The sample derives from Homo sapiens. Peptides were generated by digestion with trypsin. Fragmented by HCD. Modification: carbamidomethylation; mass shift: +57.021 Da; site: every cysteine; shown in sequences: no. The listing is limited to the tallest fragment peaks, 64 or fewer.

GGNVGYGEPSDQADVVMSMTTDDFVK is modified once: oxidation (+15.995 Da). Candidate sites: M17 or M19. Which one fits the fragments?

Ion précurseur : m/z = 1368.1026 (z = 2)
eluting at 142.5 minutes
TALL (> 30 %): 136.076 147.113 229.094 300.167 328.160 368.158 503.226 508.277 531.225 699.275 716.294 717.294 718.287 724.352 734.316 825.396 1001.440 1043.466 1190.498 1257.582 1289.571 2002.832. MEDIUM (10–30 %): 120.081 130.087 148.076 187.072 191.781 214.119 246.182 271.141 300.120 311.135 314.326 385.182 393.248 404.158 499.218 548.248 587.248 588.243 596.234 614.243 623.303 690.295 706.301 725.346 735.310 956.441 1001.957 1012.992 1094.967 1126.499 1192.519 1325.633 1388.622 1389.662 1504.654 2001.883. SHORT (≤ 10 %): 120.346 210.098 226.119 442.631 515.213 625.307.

Site = M17; peptide = GGNVGYGEPSDQADVVM(ox)SMTTDDFVK. y8 at 956.441 and y9 at 1043.466 can be explained by M17 but not by M19.

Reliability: 99%
Peak identities: 147.113 y1; 246.182 y2; 393.248 y3; 508.277 y4; 623.303 y5; 724.352 y6; 825.396 y7; 956.441 y8; 1043.466 y9; 1190.498 y10; 1289.571 y11; 1388.622 y12; 2001.883 y18; 1001.440 y18++; 229.094 b3; 328.160 b4; 385.182 b5; 548.248 b6; 734.316 b8; 130.087 y1-NH3; 311.135 b4-NH3; 368.158 b5-NH3; 531.225 b6-NH3; 587.248 b7-H2O; 588.243 b7-NH3; 716.294 b8-H2O; 717.294 b8-NH3; 300.167 a4; 187.072 internal GE; 214.119 internal NV; 271.141 internal GNV; 300.120 internal PSD; 499.218 internal PSDQA; 614.243 internal PSDQAD; 120.081 Imm-F; 136.076 Imm-Y